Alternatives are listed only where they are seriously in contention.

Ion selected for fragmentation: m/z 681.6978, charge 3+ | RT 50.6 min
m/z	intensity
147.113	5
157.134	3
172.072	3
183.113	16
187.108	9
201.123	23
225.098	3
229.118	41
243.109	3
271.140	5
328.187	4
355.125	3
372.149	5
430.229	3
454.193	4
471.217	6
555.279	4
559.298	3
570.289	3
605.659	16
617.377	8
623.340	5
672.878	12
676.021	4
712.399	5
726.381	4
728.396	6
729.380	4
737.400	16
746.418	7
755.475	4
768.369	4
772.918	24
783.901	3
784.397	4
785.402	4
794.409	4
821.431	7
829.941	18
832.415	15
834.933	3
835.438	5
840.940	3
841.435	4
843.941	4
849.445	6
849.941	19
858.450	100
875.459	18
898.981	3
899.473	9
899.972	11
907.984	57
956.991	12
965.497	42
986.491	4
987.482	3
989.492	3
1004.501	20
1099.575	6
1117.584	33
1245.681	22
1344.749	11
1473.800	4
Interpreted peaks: 147.113 is y1, 172.072 is internal-GN, 201.123 is a2, 229.118 is b2, 243.109 is internal-GNA, 271.140 is internal-VGN, 328.187 is b3, 372.149 is internal-GNAE, 559.298 is y9 2+, 570.289 is b6, 605.659 is y16 3+, 617.377 is y5, 623.340 is y10 2+, 672.878 is y11 2+, 676.021 is precursor-NH3 3+, 737.400 is y12 2+, 746.418 is y6, 772.918 is y13 2+, 821.431 is y14-NH3 2+, 829.941 is y14 2+, 849.445 is y15-H2O 2+, 849.941 is y15-NH3 2+, 858.450 is y15 2+, 875.459 is y7, 898.981 is y16-H2O 2+, 899.473 is y16-NH3 2+, 899.972 is y16-NH3 2+ 13C, 907.984 is y16 2+, 956.991 is y17-NH3 2+, 965.497 is y17 2+, 986.491 is y8-H2O, 987.482 is y8-NH3, 1004.501 is y8, 1099.575 is y9-H2O, 1117.584 is y9, 1245.681 is y10, 1344.749 is y11, 1473.800 is y12
Proposed sequence: LDVGNAEVKLEEENRSLK [high, 99%]
Mass error: +3.5 ppm; Protein: B-cell receptor-associated protein 31 (BCAP31, P51572); Residues: 168-185; Order not fixed by the main ion series: N14-L17

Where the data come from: Material from Homo sapiens was analysed. Recorded for this sample: strain: U2OS; treatment: hydroxyurea; time: 2 h; extract: His10-SUMO-2 conjugate purification (denaturing). The sample was digested using trypsin. The method of fragmentation was HCD.